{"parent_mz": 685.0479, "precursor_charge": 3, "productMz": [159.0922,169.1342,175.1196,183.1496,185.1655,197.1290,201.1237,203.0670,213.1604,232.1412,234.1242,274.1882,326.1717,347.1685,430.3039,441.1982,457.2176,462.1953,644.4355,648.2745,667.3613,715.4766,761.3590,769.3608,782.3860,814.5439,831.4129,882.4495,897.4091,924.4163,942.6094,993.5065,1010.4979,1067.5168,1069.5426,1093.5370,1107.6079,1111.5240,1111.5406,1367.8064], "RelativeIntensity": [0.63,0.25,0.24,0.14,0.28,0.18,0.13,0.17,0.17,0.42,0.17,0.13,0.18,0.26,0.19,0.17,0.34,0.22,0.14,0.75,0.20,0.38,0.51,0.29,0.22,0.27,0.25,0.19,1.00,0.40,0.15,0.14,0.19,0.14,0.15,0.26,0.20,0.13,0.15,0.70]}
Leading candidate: NRGEPLDDLTQVATIGLIK 0.99
Formula: C89H153N25O30
Monoisotopic mass: 2052.1215 Da
Intensity explained: 35%
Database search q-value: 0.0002
Measured neutral mass: 2052.122 Da
Order not shown by the fragments: N1-E4, P5-L6, T14-I15, G16-K19
Labelled peaks: 326.1717 = int. PLD | 430.3039 = y4 | 441.1982 = int. PLDD | 457.2176 = b4 | 644.4355 = y6 | 667.3613 = b6 | 715.4766 = y7 | 782.3860 = b7 | 814.5439 = y8 | 897.4091 = b8 | 942.6094 = y9 | 1010.4979 = b9 | 1093.5370 = b10-H2O | 1111.5406 = b10

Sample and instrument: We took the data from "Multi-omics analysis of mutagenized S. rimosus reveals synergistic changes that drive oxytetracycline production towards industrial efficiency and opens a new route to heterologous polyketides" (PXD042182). Taxon: Streptomyces rimosus subsp. rimosus. The enzyme used for digestion was trypsin. Data were collected on Q Exactive HF. Fragment peaks have been charge-reduced to 1+ wherever their charge could be determined.